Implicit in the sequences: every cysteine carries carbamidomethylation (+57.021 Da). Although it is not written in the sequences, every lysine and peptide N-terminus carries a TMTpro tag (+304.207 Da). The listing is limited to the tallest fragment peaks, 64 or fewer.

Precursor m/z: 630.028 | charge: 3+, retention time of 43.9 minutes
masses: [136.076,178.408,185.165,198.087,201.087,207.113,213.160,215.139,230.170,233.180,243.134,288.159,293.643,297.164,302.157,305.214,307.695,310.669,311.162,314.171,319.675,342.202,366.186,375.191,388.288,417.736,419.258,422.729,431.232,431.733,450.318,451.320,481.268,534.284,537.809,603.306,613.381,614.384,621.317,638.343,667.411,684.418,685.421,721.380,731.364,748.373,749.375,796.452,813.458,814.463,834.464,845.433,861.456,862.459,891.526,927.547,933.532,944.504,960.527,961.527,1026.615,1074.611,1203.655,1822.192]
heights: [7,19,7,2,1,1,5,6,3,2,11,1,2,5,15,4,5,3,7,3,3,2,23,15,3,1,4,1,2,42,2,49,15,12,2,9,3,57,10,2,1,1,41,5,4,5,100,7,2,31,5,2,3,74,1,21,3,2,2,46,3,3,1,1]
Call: NDSQLVIEAYK (99%)
Mods: only the fixed ones
Monoisotopic mass: 1887.0599 Da
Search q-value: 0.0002
Observed mass: 1887.062 Da
Assigned peaks:
m/z 451.320: y1
m/z 614.384: y2
m/z 307.695: y2++
m/z 685.421: y3
m/z 814.463: y4
m/z 927.547: y5
m/z 1026.615: y6
m/z 419.258: b1
m/z 534.284: b2
m/z 621.317: b3
m/z 749.375: b4
m/z 862.459: b5
m/z 961.527: b6
m/z 1074.611: b7
m/z 1203.655: b8
m/z 667.411: y3-H2O
m/z 796.452: y4-H2O
m/z 603.306: b3-H2O
m/z 731.364: b4-H2O
m/z 845.433: b5-NH3
m/z 944.504: b6-NH3
m/z 721.380: a4
m/z 834.464: a5
m/z 933.532: a6
m/z 185.165: internal LV-CO
m/z 201.087: internal EA
m/z 213.160: internal LV
m/z 215.139: internal IE-CO
m/z 243.134: internal IE
m/z 314.171: internal IEA
m/z 342.202: internal VIE
m/z 136.076: immonium Y
m/z 305.214: whole tag

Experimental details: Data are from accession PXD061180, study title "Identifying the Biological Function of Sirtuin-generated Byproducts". Sample origin: Homo sapiens. Conditions of this sample: strain: HCT116; material: cell lysate; extract: soluble fraction after 48-58 °C heat gradient; multiplexed treatments: water control, O-acetyl-ADP-ribose, ADP-ribose, nicotinamide, NAD, AMP (1 mM each). Protein digestion was performed with trypsin. How were the spectra acquired? On Orbitrap Fusion Lumos, using HCD.